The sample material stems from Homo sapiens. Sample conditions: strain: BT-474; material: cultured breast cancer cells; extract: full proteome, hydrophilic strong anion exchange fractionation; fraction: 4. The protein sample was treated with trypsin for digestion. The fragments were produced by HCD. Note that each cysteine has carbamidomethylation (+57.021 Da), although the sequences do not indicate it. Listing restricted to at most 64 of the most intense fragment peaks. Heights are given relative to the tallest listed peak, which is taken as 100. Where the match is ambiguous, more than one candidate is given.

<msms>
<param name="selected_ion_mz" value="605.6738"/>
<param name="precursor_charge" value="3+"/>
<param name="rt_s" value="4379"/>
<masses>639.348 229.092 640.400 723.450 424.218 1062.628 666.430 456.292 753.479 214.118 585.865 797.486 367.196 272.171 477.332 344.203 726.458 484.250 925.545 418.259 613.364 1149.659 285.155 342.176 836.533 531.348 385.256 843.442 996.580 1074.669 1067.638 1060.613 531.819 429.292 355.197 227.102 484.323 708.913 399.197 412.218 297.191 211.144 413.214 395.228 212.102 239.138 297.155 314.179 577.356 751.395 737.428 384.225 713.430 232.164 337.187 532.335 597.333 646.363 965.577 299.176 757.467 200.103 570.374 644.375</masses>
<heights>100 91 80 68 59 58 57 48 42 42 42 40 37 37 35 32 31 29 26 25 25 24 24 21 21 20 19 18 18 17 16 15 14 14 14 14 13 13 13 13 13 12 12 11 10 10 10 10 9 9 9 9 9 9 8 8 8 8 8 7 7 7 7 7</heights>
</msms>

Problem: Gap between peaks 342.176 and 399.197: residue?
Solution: Gap of 57.021 observed, consistent with residue mass 57.021 for glycine (G).

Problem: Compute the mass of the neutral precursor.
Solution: From (m/z − 1.00728) × 3 we get 1814.000 Da.

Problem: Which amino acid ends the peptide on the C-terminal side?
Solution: Arginine, i.e. R.

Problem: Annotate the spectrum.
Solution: 212.10: int. GPG, 229.09: b2, 314.18: a3, 342.18: b3, 355.20: int. PGLS, 399.20: b4, 456.29: y4, 531.82: y10++, 666.43: y6, 708.91: y14++, 723.45: y7, 737.43: y15++, 836.53: y8, 965.58: y9, 1062.63: y10, 1149.66: y11

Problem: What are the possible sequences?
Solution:
1) (carb)-NALGPGLSPELGPLPALR, 99%

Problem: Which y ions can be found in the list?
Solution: y4, y6, y7, y8, y9, y10, y11, y14 and y15.

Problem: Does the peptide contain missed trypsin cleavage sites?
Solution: Missed cleavages: none.

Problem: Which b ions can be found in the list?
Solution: b2, b3 and b4.